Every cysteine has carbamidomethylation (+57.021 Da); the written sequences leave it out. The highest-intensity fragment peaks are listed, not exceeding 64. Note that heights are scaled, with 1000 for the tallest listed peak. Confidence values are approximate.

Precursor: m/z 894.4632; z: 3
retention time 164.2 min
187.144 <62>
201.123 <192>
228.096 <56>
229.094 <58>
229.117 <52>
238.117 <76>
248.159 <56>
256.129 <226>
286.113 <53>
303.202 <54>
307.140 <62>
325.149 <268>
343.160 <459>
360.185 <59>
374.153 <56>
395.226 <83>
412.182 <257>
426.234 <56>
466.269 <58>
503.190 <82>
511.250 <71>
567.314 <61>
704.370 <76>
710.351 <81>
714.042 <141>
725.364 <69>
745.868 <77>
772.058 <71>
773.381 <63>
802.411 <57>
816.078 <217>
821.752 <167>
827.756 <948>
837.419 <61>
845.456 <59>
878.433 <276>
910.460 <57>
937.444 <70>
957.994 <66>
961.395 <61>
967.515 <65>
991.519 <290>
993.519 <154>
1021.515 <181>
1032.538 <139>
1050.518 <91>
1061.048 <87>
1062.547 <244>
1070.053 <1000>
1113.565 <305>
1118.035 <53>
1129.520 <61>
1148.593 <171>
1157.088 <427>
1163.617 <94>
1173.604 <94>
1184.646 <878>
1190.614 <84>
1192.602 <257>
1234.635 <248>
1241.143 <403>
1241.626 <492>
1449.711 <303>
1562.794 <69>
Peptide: SIPASSPGAITHIMQQALSSHTAFTK
Estimated confidence: near certain
Mods: none | Elemental formula: C117H189N33O37S | Theoretical neutral mass: 2680.3643 Da | Precursor mass error: +1.3 ppm | Share of listed intensity explained: 52% | Neutral mass: 2680.368 Da
Fragment annotation: 201.123 -> b2 | 238.117 -> int. PAS-H2O | 248.159 -> y2 | 256.129 -> int. PAS | 343.160 -> int. PASS | 395.226 -> y3 | 466.269 -> y4 | 567.314 -> y5 | 704.370 -> y6 | 725.364 -> y13^2+ | 827.756 -> y24^3+ | 837.419 -> b17-NH3^2+ | 878.433 -> y8 | 991.519 -> y9 | 1021.515 -> y19^2+ | 1061.048 -> y20-H2O^2+ | 1062.547 -> y10 | 1070.053 -> y20^2+ | 1113.565 -> y21^2+ | 1157.088 -> y22^2+ | 1190.614 -> y11 | 1192.602 -> y23^2+ | 1449.711 -> y13 | 1562.794 -> y14

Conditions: Derived from Homo sapiens. Sample conditions: strain: K562; treatment: none (nuclear proteome); extract: nuclear extract, FASP digest; method: label-free, SAX fractionation; fraction: SAX pH 4. Digestion was done with trypsin. The technique used to fragment the peptides was HCD.